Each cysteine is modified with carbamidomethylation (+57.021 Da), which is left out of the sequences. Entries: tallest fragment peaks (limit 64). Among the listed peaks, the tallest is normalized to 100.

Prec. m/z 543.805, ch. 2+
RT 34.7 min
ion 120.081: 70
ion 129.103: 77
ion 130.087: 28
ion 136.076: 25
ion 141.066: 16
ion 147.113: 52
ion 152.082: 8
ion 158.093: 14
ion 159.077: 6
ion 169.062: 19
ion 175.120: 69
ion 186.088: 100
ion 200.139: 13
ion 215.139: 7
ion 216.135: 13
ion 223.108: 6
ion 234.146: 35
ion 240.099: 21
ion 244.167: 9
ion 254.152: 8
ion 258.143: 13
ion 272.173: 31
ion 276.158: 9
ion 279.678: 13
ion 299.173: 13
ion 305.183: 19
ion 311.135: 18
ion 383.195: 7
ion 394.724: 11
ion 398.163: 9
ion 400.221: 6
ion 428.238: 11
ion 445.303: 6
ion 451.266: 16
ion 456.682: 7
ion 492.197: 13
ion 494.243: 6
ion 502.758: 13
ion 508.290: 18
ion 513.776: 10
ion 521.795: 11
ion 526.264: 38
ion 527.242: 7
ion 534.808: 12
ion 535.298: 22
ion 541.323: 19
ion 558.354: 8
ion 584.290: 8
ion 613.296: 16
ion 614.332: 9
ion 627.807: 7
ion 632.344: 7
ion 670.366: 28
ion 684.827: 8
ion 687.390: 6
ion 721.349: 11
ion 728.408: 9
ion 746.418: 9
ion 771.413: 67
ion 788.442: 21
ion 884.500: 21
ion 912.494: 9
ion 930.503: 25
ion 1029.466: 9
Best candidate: ANITELNRR
Assignment confidence: 0.99
PTMs: none
Molecular formula: C44H79N17O15
Monoisotopic mass: 1085.5942 Da
Backbone bonds with an ion: 6 of 8
Source protein: Paramyosin (100174848, B3VTP0)
Observed mass: 1085.595 Da
Assigned peaks: 158.09 (a2) | 169.06 (b2-NH3) | 175.12 (y1) | 186.09 (b2) | 215.14 (int(IT)) | 279.68 (y4^2) | 299.17 (b3) | 383.20 (b4-NH3) | 394.72 (y6^2) | 400.22 (b4) | 428.24 (y3-NH3) | 451.27 (y7^2) | 508.29 (y8^2) | 535.30 (precursor-NH3^2) | 541.32 (y4-NH3) | 558.35 (y4) | 670.37 (y5-NH3) | 687.39 (y5) | 771.41 (y6-NH3) | 788.44 (y6) | 884.50 (y7-NH3) | 912.49 (b8)

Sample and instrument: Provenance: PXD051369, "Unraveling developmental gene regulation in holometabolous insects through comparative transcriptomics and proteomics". The sample was prepared from Bombyx mori. Conditions of this sample: material: whole animal; time: pupa, day 3 post-pupation; stage: pupa. Protease: trypsin. Acquisition details: instrument Orbitrap Exploris 480, fragmentation HCD.